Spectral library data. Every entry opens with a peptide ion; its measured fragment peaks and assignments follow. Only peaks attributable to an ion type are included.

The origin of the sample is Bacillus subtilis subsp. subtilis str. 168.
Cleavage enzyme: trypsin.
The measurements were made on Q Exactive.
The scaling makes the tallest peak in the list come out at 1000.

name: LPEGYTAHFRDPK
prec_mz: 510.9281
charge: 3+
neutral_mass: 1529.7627
|| m/z (Th) || Abund || annotation ||
|| 244.166 || 1000 || y(2) ||
|| 129.102 || 477 || y(1)-H2O ||
|| 120.081 || 344 || imm. F ||
|| 147.113 || 244 || y(1) ||
|| 226.155 || 161 || y(2)-H2O ||
|| 130.087 || 98 || y(1)-NH3 ||
|| 110.072 || 68 || imm. H ||
|| 136.076 || 68 || imm. Y ||
|| 284.125 || 67 || PEG internal ||
|| 183.149 || 48 || a(2) ||
|| 211.144 || 44 || b(2) ||
|| 799.426 || 38 || y(6) ||
|| 1320.635 || 33 || y(11) ||
|| 709.343 || 32 || y(12)++ ||
|| 556.263 || 32 || HFRD internal ||
|| 596.297 || 27 || y(10)++ ||
|| 662.361 || 26 || y(5) ||
|| 1191.606 || 25 || y(10) ||
|| 102.055 || 22 || imm. E ||
P(correct): 99%